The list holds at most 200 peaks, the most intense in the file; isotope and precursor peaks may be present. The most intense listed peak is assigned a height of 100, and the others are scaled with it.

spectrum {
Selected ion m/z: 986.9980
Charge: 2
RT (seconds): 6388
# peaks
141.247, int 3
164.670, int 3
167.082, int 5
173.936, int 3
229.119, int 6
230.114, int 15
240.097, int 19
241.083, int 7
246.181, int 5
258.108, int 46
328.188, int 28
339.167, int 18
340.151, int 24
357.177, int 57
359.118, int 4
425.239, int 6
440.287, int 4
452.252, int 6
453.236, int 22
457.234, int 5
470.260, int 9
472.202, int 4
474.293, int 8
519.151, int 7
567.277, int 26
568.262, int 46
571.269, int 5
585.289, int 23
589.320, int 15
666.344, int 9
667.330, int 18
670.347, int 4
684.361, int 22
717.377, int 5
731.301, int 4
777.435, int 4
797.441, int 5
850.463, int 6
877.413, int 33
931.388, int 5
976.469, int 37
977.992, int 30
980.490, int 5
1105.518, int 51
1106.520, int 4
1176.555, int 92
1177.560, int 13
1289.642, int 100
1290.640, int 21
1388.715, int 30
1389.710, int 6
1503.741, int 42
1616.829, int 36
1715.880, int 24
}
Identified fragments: 246.181: y2 | 474.293: y4 | 589.320: y5 | 717.377: y6 | 877.413: y7 | 976.469: y8 | 1105.518: y9 | 1176.555: y10 | 1289.642: y11 | 1388.715: y12 | 1503.741: y13 | 1616.829: y14 | 1715.880: y15 | 258.108: b2 | 357.177: b3 | 470.260: b4 | 585.289: b5 | 684.361: b6 | 797.441: b7 | 240.097: b2-H2O | 241.083: b2-NH3 | 339.167: b3-H2O | 340.151: b3-NH3 | 452.252: b4-H2O | 453.236: b4-NH3 | 567.277: b5-H2O | 568.262: b5-NH3 | 666.344: b6-H2O | 667.330: b6-NH3 | 850.463: b8-H2O | 980.490: b9-NH3 | 230.114: a2 | 977.992: parent-H2O²⁺ | 229.119: internal-EV | 328.188: internal-VLD | 359.118: internal-QDD | 472.202: internal-QDDI | 519.151: internal-C[Carbamidomethyl]QDD | 1106.520: y9 13C | 1177.560: y10 13C | 1290.640: y11 13C | 1389.710: y12 13C
Likeliest peptide: QEVLDVLAEVC[Carbamidomethyl]QDDIVK
Confidence in the match: very strong, 99%
Competing matches: nothing close
Mods: carbamidomethylation on C11; Molecular formula: C84H141N21O31S; Calculated mass: 1971.9823 Da; Precursor error: -0.4 ppm; Backbone bonds with an ion: 13 of 16; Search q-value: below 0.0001; Protein: D-alanyl carrier protein (dltC, P39579); Location: 5-21; Species: Bacillus subtilis; Order not shown by the fragments: Q1-E2, D14-I15, V16-K17

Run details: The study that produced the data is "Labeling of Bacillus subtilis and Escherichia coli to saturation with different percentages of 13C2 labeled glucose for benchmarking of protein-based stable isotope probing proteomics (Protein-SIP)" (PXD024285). Organisms in this study: Escherichia coli and Bacillus subtilis subsp. subtilis 6051-HGW. Cell pellets lysed in SDS/DTT buffer at 95 °C, FASP tryptic digestion; 400-800 ng peptides on C18 precolumn and 50 cm PepMap C18 column, 140 min gradient, Q Exactive Plus, MS1 resolution 70,000, data-dependent MS/MS. The enzyme used for digestion was trypsin. Spectra from Q Exactive Plus, fragmentation method HCD.